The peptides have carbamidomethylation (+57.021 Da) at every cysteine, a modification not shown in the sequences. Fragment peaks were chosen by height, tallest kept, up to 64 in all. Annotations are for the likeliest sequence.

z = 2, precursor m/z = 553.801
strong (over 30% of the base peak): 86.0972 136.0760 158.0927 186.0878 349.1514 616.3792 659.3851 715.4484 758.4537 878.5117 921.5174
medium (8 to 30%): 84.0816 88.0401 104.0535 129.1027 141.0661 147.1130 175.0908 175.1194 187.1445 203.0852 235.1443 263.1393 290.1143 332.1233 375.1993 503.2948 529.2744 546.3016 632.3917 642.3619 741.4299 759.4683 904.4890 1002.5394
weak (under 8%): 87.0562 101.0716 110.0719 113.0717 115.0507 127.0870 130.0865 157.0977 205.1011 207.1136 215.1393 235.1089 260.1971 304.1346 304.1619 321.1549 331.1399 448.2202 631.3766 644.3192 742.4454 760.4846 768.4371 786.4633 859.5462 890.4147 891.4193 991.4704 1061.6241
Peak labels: 86.10 -> L/I immonium; 87.06 -> a1; 136.08 -> Y immonium; 158.09 -> a2; 175.12 -> y1; 186.09 -> b2; 207.11 -> internal AY-CO; 235.11 -> internal AY; 235.14 -> internal YV-CO; 263.14 -> internal YV; 304.16 -> y2; 321.15 -> a3; 331.14 -> b3-H2O; 332.12 -> b3-NH3; 349.15 -> b3; 375.20 -> y3; 448.22 -> b4; 529.27 -> y4-NH3; 546.30 -> y4; 642.36 -> y5-NH3; 659.39 -> y5; 741.43 -> y6-NH3; 758.45 -> y6; 904.49 -> y7-NH3; 921.52 -> y7
Possible identities:
1. NAYVIK(+43.01)AER | 0.90
Mods: carbamylation on K6; Bond coverage: 7 of 8; Observed mass: 1105.587 Da; Order taken from the database: N1-A2

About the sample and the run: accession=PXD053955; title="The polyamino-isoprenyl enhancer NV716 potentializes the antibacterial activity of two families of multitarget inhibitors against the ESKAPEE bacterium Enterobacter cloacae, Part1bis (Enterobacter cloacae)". Sampled organism(s): Enterobacter cloacae. Cells treated overnight with probe plus NV716 were bead-lysed, clicked to desthiobiotin-PEG3-azide and enriched on streptavidin. Proteins ran briefly into a NuPAGE gel and were trypsin digested. LC-MS/MS ran on a Q Exactive Plus with HCD, label-free quantification. Protein cleavage by trypsin. The experiment used Q Exactive Plus as its mass spectrometer. The peak lists were processed by MaxQuant, which moves fragments of known charge to their 1+ m/z.